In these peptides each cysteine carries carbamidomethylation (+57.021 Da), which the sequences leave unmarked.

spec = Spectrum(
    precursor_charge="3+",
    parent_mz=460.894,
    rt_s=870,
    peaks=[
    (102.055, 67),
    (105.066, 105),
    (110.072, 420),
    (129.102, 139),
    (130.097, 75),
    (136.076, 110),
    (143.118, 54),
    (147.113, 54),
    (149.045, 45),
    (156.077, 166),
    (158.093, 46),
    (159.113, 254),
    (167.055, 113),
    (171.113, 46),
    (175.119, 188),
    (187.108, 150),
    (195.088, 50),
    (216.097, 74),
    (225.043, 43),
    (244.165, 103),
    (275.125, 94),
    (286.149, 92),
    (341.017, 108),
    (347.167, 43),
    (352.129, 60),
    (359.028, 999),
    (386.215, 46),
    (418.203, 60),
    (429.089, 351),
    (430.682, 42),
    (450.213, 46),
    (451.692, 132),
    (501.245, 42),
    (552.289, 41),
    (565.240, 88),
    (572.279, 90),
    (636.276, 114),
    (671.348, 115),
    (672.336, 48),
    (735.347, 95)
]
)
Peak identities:
147.113 → y1
244.165 → y2
552.289 → y5
216.097 → b2
129.102 → y1-H2O
102.055 → imm. E
110.072 → imm. H
136.076 → imm. Y
Peptide candidates:
  SQLEYAHGNHPK (confidence 0.90)
Formula: C60H89N19O19; Calculated mass: 1379.6582 Da; Intensity explained: 20%; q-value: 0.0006; Order taken from the database: S1-Q2, L3-H7, G8-H10

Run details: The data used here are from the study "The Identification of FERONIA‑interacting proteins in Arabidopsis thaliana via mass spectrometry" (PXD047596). This one is from Arabidopsis thaliana. Protein cleavage by trypsin. Fragmentation: HCD; instrument: Q Exactive HF-X.